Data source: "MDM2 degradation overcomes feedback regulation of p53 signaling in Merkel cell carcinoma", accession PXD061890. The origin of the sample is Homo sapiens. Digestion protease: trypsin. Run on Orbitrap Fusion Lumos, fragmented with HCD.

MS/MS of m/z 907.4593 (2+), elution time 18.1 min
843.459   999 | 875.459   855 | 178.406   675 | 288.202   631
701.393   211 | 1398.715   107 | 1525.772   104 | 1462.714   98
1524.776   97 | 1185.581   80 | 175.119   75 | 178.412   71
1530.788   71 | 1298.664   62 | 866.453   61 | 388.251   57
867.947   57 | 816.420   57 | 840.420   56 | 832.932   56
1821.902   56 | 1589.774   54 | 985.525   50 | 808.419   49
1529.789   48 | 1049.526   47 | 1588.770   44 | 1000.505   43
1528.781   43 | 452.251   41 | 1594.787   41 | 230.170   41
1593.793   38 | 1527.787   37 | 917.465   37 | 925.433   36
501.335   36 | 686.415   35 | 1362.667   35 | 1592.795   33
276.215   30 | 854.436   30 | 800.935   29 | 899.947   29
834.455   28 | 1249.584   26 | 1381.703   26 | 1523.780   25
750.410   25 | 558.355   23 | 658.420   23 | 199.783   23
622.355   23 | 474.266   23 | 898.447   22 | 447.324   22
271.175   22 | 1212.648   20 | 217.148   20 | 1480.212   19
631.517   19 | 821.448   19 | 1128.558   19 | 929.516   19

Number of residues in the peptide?
A total of 13 residues.

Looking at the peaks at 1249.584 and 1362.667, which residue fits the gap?
Spacing 113.083 -> leucine or isoleucine (L/I), residue mass 113.084.

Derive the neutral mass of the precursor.
With 1.00728 as the proton mass, (m/z − 1.00728) × 2 = 1812.904 Da.

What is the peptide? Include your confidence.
{"[TMTpro]-M[Oxidation]LGQM[Oxidation]TDQVADLR": "high, 99%"}

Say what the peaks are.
{"875.459": "parent-CH4SO^2", "288.202": "y(2)", "701.393": "y(6)", "1462.714": "b(11)-CH4SO", "1185.581": "y(11)-CH4SO", "175.119": "y(1)", "1298.664": "y(12)-CH4SO", "816.420": "y(7)", "1049.526": "b(7)-CH4SO", "1000.505": "y(9)-CH4SO", "452.251": "b(1)", "917.465": "y(8)", "501.335": "b(2)-CH4SO", "686.415": "b(4)-CH4SO", "1362.667": "y(12)", "1249.584": "y(11)", "750.410": "b(4)", "558.355": "b(3)-CH4SO", "622.355": "b(3)", "474.266": "y(4)", "898.447": "parent-H2O^2", "271.175": "y(2)-NH3", "1128.558": "y(10)-CH4SO"}